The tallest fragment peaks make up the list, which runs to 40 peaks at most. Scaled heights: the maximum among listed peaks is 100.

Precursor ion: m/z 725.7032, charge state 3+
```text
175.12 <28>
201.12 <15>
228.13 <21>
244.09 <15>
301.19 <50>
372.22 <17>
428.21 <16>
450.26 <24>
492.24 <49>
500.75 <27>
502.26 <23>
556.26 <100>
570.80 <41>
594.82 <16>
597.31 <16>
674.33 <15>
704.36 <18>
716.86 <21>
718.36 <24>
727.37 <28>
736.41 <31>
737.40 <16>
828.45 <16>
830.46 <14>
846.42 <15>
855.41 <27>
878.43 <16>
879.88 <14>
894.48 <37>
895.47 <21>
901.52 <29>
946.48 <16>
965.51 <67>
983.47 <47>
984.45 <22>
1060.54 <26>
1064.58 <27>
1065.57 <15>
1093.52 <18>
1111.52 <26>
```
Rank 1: RGHVFEEQQVAGTPM[+15.9949]FVVK [90%]
Elemental formula: C97H151N27O28S
Explained intensity: 51%
Assignments:
- y6, 736.41
- y8, 894.48
- y9, 965.51
- y10, 1064.58
- b4, 450.26
- b7, 855.41
- b7^2, 428.21
- b8, 983.47
- b8^2, 492.24
- b9, 1111.52
- b9^2, 556.26
- y9-64, 901.52
- y13-17^2, 716.86
- b9-18, 1093.52
- internal-QV, 228.13

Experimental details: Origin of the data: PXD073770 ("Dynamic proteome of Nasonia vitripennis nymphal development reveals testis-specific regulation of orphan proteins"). The sample originates from Nasonia vitripennis. Proteolysis was carried out with trypsin. Recorded on Q Exactive HF.